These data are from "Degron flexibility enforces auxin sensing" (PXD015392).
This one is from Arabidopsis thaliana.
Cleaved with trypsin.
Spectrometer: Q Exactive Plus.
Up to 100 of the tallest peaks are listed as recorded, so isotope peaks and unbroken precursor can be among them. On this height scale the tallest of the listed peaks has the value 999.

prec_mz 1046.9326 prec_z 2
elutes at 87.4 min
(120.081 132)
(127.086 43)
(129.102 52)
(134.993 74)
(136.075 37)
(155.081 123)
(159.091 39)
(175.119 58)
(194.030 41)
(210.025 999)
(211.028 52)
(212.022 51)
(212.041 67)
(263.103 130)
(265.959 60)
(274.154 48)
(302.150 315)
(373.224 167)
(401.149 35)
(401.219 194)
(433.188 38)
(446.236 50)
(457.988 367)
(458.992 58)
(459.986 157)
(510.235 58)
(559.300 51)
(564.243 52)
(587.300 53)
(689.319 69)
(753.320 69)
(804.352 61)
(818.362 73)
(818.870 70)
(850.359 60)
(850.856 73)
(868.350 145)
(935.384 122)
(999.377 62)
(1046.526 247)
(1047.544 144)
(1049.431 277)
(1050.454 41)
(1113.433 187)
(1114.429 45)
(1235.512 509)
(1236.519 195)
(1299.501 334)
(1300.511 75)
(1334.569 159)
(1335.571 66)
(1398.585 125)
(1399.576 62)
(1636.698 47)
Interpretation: FDMPGFVWNMDQDSTM(+15.99)R - secure
Modified residues: oxidation on M16 | Elemental formula: C90H129N23O29S3 | Calculated monoisotopic mass: 2091.8489 Da | Share of listed intensity explained: 53% | Protein: Protein TRANSPORT INHIBITOR RESPONSE 1 (TIR1, Q570C0) | Observed mass: 2091.851 Da
Ion assignments: 1235.51 = y10-CH4SO+; 1299.50 = y10+; 302.15 = int(PGF); 1049.43 = y9-CH4SO+; 1236.52 = y10-CH4SO+ 13C; 401.22 = int(PGFV); 1113.43 = y9+; 868.35 = y7+; 120.08 = imm F; 263.10 = b2+; 1398.59 = y11+; 935.38 = y8-CH4SO+; 1300.51 = y10+ 13C; 850.86 = y14++ 13C; 818.36 = y14-CH4SO++; 818.87 = y14-CH4SO++ 13C; 753.32 = y6+; 689.32 = y6-CH4SO+; 999.38 = y8+; 804.35 = y7-CH4SO+; 850.36 = y14++; 510.24 = y4+; 175.12 = y1+; 587.30 = int(PGFVW); 446.24 = y4-CH4SO+; 1114.43 = y9+ 13C; 159.09 = imm W; 433.19 = int(MPGF); 401.15 = int(DMPG)